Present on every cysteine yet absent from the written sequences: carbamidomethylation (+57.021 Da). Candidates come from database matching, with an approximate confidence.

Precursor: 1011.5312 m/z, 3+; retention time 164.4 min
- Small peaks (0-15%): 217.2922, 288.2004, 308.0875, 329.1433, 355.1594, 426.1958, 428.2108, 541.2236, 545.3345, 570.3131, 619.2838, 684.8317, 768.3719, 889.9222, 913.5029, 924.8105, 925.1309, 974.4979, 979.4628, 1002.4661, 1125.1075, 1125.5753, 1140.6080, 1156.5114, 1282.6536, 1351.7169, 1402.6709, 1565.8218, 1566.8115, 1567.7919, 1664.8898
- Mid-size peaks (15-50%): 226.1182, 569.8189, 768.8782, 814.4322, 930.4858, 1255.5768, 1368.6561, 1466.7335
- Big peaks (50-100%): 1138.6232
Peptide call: DKPQEADGIDSVIVVDNVPQVGPDRLEK, 90%
Modifications: none; Elemental formula: C130H214N36O47; Precursor error: +8.4 ppm; Backbone bonds with an ion: 12 of 27; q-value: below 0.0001; From protein: Eukaryotic translation initiation factor 3 subunit B (eif3ba, X1WET9); Residues: 43-70; Taxon: Danio rerio
Peak annotations: b(2)-H2O (226.1182) | int. QEA (329.1433) | int. PQE (355.1594) | int. PQEA (426.1958) | int. VVDN (428.2108) | int. PQEAD (541.2236) | y(4) (545.3345) | y(10)(2+) (569.8189) | b(12)-H2O(2+) (619.2838) | b(13)(2+) (684.8317) | y(7) (814.4322) | b(17)-NH3(2+) (889.9222) | y(8) (913.5029) | y(21)(2+) (1125.1075) | y(10) (1138.6232) | b(11) (1156.5114) | b(12) (1255.5768) | y(24)(2+) (1282.6536) | y(12) (1351.7169) | b(13) (1368.6561) | y(13) (1466.7335) | y(14) (1565.8218) | b(15) (1566.8115) | y(15) (1664.8898)

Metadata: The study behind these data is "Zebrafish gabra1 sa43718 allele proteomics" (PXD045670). Sample species: Danio rerio. The sample: material: whole brain homogenate. Cleavage enzyme: trypsin. Note that the instrument was Q Exactive.